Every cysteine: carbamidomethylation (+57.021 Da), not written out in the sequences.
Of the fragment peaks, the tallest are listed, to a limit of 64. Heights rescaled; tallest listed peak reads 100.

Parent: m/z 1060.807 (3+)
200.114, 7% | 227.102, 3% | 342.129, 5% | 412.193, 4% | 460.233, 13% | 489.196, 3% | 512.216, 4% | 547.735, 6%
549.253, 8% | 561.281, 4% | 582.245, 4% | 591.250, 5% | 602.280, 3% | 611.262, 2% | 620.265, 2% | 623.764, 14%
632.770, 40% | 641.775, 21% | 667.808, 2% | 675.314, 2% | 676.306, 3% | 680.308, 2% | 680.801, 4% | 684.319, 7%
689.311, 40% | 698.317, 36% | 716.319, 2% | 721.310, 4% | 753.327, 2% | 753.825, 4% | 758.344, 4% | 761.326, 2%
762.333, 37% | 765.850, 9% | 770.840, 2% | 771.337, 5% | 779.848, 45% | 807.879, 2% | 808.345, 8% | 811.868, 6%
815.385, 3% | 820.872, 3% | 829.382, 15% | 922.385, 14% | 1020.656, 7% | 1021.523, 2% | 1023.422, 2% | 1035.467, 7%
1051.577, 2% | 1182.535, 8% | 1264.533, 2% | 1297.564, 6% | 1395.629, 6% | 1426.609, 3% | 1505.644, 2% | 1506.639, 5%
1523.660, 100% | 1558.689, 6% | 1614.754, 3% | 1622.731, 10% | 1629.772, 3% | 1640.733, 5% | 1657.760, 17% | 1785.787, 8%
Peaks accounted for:
| m/z | ion |
|---|---|
| 460.233 | y4 |
| 561.281 | y5 +T |
| 721.310 | y6 +C |
| 808.345 | y7 +S |
| 922.385 | y8 +N |
| 1035.467 | y9 +L |
| 1182.535 | y10 +F |
| 1297.564 | y11 +D |
| 1426.609 | y12 +E |
| 1523.660 | y13 +P |
| 762.333 | y13²⁺ |
| 1622.731 | y14 +V |
| 811.868 | y14²⁺ |
| 1785.787 | y15 +Y |
| 200.114 | b1 +[Carbamyl]-R |
| 412.193 | b3 +PD |
| 549.253 | b4 +H |
| 761.326 | b6 +PD |
| 1023.422 | b8 +FD |
| 512.216 | b8²⁺ |
| 547.735 | b9²⁺ +A |
| 591.250 | b10²⁺ +S |
| 641.775 | b11²⁺ +T |
| 1395.629 | b12 +L |
| 698.317 | b12²⁺ |
| 1558.689 | b13 +Y |
| 779.848 | b13²⁺ |
| 1657.760 | b14 +V |
| 829.382 | b14²⁺ |
| 1505.644 | y13-H2O |
| 1506.639 | y13-NH3 |
| 753.327 | y13-H2O²⁺ |
| 753.825 | y13-NH3²⁺ |
| 582.245 | b10-H2O²⁺ |
| 1264.533 | b11-H2O |
| 632.770 | b11-H2O²⁺ |
| 689.311 | b12-H2O²⁺ |
| 770.840 | b13-H2O²⁺ |
| 771.337 | b13-NH3²⁺ |
| 1640.733 | b14-NH3 |
| 820.872 | b14-NH3²⁺ |
| 1629.772 | a14 |
| 227.102 | int. PE |
| 342.129 | int. PED |
| 489.196 | int. PEDF |
| 602.280 | int. PEDFL |
| 716.319 | int. PEDFLN |
Possible identities: {"[Carbamyl]-RPDHPDFDASTLYVPEDFLNSCTPGMR": "very strong"}
Chemical formula: C137H202N38O46S2
Calculated monoisotopic mass: 3179.4077 Da
Matched intensity: 89%
Bond coverage: 20 of 26
From protein: DNA mismatch repair protein Msh6 (MSH6, P52701)
Observed mass: 3179.399 Da
Order not fixed by the main ion series: P2-D3, P5-D6, F7-D8, P24-R27

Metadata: Species of origin: Homo sapiens. Sample conditions: strain: BT-474; material: cultured breast cancer cells; extract: full proteome, hydrophilic strong anion exchange fractionation; fraction: 19. Protease for the digest: trypsin. The technique used to fragment the peptides was HCD.